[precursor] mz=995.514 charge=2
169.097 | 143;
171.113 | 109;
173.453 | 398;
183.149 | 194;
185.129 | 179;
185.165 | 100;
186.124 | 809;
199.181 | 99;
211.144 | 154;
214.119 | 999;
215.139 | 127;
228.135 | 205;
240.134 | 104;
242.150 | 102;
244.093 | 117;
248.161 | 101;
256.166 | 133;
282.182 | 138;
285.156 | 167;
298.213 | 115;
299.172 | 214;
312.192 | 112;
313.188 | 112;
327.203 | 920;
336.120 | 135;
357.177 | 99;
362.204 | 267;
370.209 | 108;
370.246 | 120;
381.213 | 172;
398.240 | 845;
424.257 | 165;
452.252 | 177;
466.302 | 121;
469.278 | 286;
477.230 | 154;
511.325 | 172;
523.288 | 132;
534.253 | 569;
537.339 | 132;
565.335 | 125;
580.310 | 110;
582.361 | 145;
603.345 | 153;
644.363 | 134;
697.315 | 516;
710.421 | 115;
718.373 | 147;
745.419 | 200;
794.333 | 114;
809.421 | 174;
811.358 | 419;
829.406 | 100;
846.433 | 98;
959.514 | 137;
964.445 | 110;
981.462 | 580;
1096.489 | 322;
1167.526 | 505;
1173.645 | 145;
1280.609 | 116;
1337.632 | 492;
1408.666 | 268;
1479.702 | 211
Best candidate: NVIALAAGIADGLNYGDNTK
Confidence: confident
Also possible: none in contention
Modifications: none
Chemical formula: C86H140N24O30
Monoisotopic mass: 1989.0167 Da
Intensity explained: 71%
Backbone bonds with an ion: 16 of 19
Order not shown by the fragments: N1-V2, G12-L13, T19-K20
Fragment ions: y2+ 248.161 | y3+ 362.204 | y4+ 477.230 | y5+ 534.253 | y6+ 697.315 | y7+ 811.358 | y9+ 981.462 | y10+ 1096.489 | y11+ 1167.526 | y12+ 1280.609 | y13+ 1337.632 | y14+ 1408.666 | y15+ 1479.702 | b2+ 214.119 | b3+ 327.203 | b4+ 398.240 | b5+ 511.325 | b6+ 582.361 | b8+ 710.421 | y7-NH3+ 794.333 | y9-NH3+ 964.445 | b4-NH3+ 381.213 | b6-NH3+ 565.335 | a2+ 186.124 | a4+ 370.246 | internal GI 171.113 | internal IA 185.129 | internal LN 228.135 | internal AGI 242.150 | internal ADG 244.093 | internal ALA 256.166 | internal GLN 285.156 | internal IAL 298.213 | internal LAAG 313.188 | internal YGD 336.120 | internal GIAD 357.177

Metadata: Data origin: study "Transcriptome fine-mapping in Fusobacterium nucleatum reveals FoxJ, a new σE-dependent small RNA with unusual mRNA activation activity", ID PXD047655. Sample source (organism): Fusobacterium nucleatum subsp. nucleatum ATCC 23726. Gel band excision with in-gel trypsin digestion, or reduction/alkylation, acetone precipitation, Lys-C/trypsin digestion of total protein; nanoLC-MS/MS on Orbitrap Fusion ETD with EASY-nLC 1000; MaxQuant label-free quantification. Sample conditions: strain: ATCC 23726; material: cells; genome: NZ_CP028109.1. The sample was digested using trypsin. Acquisition: HCD on Orbitrap Fusion.